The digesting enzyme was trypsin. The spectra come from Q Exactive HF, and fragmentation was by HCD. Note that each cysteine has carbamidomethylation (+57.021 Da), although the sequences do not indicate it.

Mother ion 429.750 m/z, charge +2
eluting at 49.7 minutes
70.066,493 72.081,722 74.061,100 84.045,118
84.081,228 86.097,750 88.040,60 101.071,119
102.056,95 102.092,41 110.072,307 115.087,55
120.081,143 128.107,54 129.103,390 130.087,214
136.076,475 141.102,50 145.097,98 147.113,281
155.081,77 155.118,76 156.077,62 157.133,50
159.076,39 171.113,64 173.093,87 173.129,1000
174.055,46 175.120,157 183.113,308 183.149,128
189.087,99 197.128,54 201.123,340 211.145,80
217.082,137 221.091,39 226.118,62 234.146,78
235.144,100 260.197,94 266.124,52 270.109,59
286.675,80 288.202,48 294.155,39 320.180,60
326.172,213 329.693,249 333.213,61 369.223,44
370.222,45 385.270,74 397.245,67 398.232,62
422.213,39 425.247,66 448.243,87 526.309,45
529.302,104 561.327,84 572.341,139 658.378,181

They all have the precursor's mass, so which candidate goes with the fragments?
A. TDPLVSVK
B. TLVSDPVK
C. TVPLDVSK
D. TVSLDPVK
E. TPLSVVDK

C

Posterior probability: 99%
Fragment assignments:
| m/z | ion |
|---|---|
| 70.066 | imm. P |
| 72.081 | imm. V |
| 74.061 | a1 |
| 84.081 | imm. K-NH3 |
| 86.097 | imm. L/I |
| 88.040 | imm. D |
| 129.103 | y1-H2O |
| 130.087 | y1-NH3 |
| 147.113 | y1 |
| 173.129 | a2 |
| 183.113 | b2-H2O |
| 183.149 | int PL-CO |
| 197.128 | int VP |
| 201.123 | b2 |
| 211.145 | int PL |
| 234.146 | y2 |
| 326.172 | int PLD |
| 329.693 | y6++ |
| 333.213 | y3 |
| 370.222 | y7-H2O++ |
| 448.243 | y4 |
| 561.327 | y5 |
| 658.378 | y6 |